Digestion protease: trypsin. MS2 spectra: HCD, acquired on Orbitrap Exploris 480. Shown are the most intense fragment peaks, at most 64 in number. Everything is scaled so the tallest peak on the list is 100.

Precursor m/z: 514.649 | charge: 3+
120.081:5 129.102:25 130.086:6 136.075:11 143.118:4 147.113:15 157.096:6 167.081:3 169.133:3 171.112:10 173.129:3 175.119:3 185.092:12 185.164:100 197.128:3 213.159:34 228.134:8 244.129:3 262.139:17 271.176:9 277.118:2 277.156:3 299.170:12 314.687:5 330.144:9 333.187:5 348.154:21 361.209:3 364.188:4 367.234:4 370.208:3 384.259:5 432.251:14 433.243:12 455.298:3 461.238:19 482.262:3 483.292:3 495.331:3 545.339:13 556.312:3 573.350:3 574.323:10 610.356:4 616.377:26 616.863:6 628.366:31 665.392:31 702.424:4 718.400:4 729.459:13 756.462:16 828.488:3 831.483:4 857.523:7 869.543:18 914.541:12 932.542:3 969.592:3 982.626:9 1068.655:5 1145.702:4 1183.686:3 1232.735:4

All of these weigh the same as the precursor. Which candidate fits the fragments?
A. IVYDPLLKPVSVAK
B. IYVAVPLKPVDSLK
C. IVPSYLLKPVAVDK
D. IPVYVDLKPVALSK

It is C, IVPSYLLKPVAVDK.

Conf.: 0.99
Ions assigned: a2+ (185.164), b2+ (213.159), y12++ (665.392), y6+ (628.366), y1-H2O+ (129.102), int(PSY) (348.154), int(PSYL) (461.238), y8+ (869.543), y2+ (262.139), y7+ (756.462), y1+ (147.113), y4+ (432.251), int(PS) (185.092), immonium Y (136.075), int(PSYLL) (574.323), int(PSY-H2O) (330.144), y9+ (982.626), int(PS-CO) (157.096), y11++ (616.863), y1-NH3+ (130.086), y6++ (314.687), y10+ (1145.702), int(PVAV) (367.234), y11+ (1232.735), int(SYL) (364.188), y6-H2O+ (610.356), int(PVAVD) (482.262), y10++ (573.350), int(YL) (277.156), y3+ (361.209), int(VP-CO) (169.133), y2-H2O+ (244.129), int(PS-H2O) (167.081), int(VP) (197.128)
Looks chimeric with: LGGALALVTGR [z=2] - b2+ (171.112), y1+ (175.119), b3+ (228.134), b4+ (299.170), y3+ (333.187), b6+ (483.292), y5+ (545.339), y6+ (616.377), y7+ (729.459), y9+ (857.523), y10+ (914.541)